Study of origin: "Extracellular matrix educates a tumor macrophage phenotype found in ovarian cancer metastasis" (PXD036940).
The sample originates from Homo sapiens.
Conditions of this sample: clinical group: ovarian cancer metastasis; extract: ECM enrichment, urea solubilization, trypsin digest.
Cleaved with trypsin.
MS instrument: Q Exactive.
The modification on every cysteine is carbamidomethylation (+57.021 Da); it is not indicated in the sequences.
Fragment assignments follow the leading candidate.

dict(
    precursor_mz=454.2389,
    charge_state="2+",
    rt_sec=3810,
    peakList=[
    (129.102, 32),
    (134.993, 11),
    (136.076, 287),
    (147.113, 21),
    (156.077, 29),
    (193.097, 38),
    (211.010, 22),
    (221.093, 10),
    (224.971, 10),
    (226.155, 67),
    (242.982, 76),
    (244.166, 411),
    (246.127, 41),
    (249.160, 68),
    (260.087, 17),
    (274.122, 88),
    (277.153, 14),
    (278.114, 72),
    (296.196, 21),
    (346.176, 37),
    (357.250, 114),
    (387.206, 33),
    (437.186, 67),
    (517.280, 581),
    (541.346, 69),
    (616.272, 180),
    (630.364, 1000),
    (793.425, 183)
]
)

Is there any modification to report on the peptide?
No modification to report.

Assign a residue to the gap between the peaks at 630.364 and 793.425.
The distance between the peaks is 163.061, which fits the residue mass of tyrosine (Y), 163.063.

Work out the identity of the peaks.
147.113 → y1
244.166 → y2
357.250 → y3
517.280 → y4
630.364 → y5
793.425 → y6
278.114 → b3
129.102 → y1-H2O
226.155 → y2-H2O
193.097 → internal GY-CO
221.093 → internal GY
246.127 → internal LC-CO
249.160 → internal YL-CO
274.122 → internal LC
277.153 → internal YL
387.206 → internal LCL
437.186 → internal YLC
136.076 → Y immonium

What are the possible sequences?
GGYLCLPK
Probability: 0.99